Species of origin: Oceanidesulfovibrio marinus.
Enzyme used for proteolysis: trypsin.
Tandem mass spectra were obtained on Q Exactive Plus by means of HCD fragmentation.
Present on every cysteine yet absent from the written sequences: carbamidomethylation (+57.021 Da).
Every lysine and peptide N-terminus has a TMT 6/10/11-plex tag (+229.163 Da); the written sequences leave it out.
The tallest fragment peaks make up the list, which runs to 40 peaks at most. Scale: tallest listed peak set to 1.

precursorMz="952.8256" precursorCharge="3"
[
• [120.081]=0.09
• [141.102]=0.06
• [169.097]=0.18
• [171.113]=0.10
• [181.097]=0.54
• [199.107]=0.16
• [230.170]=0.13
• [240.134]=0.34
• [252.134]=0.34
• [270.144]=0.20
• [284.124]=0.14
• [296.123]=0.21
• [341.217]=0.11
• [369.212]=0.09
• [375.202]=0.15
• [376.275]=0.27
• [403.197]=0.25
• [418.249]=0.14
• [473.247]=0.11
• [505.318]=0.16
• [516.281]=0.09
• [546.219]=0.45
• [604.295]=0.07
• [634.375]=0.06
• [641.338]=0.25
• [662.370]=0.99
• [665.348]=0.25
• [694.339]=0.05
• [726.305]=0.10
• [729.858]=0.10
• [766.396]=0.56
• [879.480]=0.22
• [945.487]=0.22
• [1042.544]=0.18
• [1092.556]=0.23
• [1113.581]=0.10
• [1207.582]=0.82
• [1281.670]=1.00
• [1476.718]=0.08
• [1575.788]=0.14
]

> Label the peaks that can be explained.
y1 +K (376.275), y2 +E (505.318), y3 +C (665.348), y4 +T (766.396), y5 +I (879.480), y6 +Y (1042.544), y7 +A (1113.581), y9 +PA (1281.670), y9²⁺ (641.338), b2 +ST (418.249), b4 +PF (662.370), b7 +PGE (945.487), b8 +F (1092.556), b9 +D (1207.582), b12 +PTA (1476.718), b13 +V (1575.788), a4 (634.375), PA-CO internal (141.102), PA internal (169.097), AV internal (171.113), TP-H2O internal (181.097), TP internal (199.107), PAA internal (240.134), PTA-H2O internal (252.134), PTA internal (270.144), PGE internal (284.124), PTAV internal (369.212), PAAY internal (403.197), PAAYI internal (516.281), PGEFD internal (546.219), imm. F (120.081), cleaved tag (230.170)

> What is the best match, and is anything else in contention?
STPFPGEFDPTAVPAAYITCEK
ID confidence: 99%